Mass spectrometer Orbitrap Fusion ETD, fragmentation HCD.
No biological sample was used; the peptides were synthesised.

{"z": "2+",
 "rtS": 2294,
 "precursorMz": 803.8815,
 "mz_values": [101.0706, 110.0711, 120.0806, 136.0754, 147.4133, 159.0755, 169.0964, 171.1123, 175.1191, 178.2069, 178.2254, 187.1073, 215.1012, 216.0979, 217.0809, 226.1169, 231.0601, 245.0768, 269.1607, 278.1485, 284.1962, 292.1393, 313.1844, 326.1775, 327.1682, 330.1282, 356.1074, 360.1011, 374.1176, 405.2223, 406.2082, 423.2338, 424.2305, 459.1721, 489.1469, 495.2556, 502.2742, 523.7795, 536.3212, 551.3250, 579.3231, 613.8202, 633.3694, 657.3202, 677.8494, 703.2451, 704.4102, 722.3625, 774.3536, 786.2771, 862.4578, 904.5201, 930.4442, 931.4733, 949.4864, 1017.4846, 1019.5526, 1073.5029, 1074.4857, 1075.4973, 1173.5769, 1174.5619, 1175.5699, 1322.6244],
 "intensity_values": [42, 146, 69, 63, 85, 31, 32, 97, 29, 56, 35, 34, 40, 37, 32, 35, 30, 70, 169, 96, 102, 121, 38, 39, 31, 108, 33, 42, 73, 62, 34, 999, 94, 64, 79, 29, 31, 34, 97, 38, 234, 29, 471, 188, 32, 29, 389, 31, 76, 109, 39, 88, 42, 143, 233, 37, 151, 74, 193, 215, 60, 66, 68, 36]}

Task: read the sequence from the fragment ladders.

The precursor ion (m/z 803.8815, charge 2+) has a neutral mass of 1605.748 Da.

Take water plus a proton (19.018) as the start and read the y series from the C-terminus:
y2 269.1607: +250.1429 = a gap that fits H + L/I (order open)
y3 326.1775: +57.0168 = G
y4 423.2338: +97.0563 = P
y5 536.3212: +113.0874 = L/I
y6 633.3694: +97.0482 = P
y7 704.4102: +71.0408 = A
y9 904.5201: +200.1099 = a gap that fits L/I + S, or T + V (order open)
y10 1019.5526: +115.0325 = D
MH+ exceeds the last y ion by 587.20, corresponding to a gap, not read here

b series, reading in from the N-terminus, initial value a proton (1.007):
b2 215.1012: +214.0939 = a gap that fits D + V (order open)
b3 330.1282: +115.0270 = D
b4 459.1721: +129.0439 = E
b6 703.2451: +244.0730 = a gap that fits D + E, or M(+15.99) + P (order open)

b 459.1721 plus y 1019.5526 differs from the neutral mass plus two protons by 129.04 = E

From these steps alone: [gap 214.0939]DEED[gap 200.1099]APLPG[gap 250.1429]. Each L may be isoleucine.

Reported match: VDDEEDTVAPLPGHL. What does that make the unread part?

214.0939 Da is VD, whose residues add up to 214.095.
200.1099 Da is TV, whose residues add up to 200.116.
250.1429 Da is HL, whose residues add up to 250.143.
Peptide mass: 1605.752 Da (calculated).

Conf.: firm
Matched peaks: y2 (269.1607), y3 (326.1775), y4 (423.2338), y5 (536.3212), y6 (633.3694), y7 (704.4102), y9 (904.5201), y10 (1019.5526), b2 (215.1012), b3 (330.1282), b4 (459.1721), b6 (703.2451), y4-H2O (405.2223), b7-H2O (786.2771), a2 (187.1073), internal-AP (169.0964), internal-VA (171.1123), internal-DT (217.0809), internal-DD (231.0601), internal-DE (245.0768), internal-PGH (292.1393), internal-DEE-H2O (356.1074), internal-DDE (360.1011), internal-DEE (374.1176), internal-DDEE (489.1469), internal-PLPGH (502.2742), imm(H) (110.0711), y4 13C (424.2305)